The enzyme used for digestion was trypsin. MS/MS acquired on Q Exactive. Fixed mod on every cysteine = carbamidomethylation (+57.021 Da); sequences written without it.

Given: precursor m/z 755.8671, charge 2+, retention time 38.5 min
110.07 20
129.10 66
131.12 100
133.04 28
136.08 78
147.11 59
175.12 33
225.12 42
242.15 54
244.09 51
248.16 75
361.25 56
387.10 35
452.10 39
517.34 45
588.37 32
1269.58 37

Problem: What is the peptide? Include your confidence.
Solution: IQDCYNEAGVITK
Posterior probability: 0.99

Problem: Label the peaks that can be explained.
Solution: y1-H2O (129.10); C(cam) immonium (133.04); Y immonium (136.08); y1 (147.11); b2-NH3 (225.12); b2 (242.15); internal QD (244.09); y2 (248.16); y3 (361.25); y5 (517.34); y6 (588.37); y11 (1269.58)